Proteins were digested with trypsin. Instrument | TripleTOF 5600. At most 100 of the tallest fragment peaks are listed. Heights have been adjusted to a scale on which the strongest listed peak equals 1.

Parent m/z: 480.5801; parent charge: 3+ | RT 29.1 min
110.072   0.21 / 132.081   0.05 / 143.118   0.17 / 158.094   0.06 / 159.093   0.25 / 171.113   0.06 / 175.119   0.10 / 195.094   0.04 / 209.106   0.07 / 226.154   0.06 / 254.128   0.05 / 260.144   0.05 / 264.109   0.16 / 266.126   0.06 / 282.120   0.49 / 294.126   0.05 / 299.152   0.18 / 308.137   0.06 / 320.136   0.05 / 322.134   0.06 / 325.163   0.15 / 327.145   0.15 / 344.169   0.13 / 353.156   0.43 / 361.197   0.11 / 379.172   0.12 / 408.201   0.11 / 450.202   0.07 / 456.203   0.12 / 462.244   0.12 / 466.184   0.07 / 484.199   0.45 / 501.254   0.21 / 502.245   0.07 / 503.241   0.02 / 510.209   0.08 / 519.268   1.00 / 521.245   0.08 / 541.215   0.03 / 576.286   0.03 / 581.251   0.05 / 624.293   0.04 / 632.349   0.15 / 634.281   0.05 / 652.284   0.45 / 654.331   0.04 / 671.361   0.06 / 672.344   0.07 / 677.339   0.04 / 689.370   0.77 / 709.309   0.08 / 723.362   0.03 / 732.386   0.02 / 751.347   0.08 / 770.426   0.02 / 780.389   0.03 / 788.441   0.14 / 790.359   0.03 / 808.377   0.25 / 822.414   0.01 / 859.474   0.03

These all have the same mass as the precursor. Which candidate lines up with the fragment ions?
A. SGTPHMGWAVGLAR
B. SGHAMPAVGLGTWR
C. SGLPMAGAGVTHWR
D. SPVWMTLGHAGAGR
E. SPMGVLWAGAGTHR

B

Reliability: 0.99
Interpreted peaks: [(110.072, "H immonium"), (143.118, "int. AV-CO"), (158.094, "y1-NH3"), (159.093, "W immonium"), (171.113, "int. AV"), (175.119, "y1"), (254.128, "a3"), (264.109, "b3-H2O"), (266.126, "int. GHA"), (282.120, "b3"), (325.163, "a4"), (344.169, "y2-NH3"), (353.156, "b4"), (361.197, "y2"), (456.203, "a5"), (462.244, "y3"), (466.184, "b5-H2O"), (484.199, "b5"), (501.254, "y4-H2O"), (502.245, "y4-NH3"), (519.268, "y4"), (581.251, "b6"), (624.293, "b13-H2O²⁺"), (632.349, "y5"), (634.281, "b7-H2O"), (652.284, "b7"), (671.361, "y6-H2O"), (672.344, "y6-NH3"), (689.370, "y6"), (723.362, "a8"), (751.347, "b8"), (770.426, "y7-H2O"), (788.441, "y7"), (790.359, "b9-H2O"), (808.377, "b9"), (859.474, "y8")]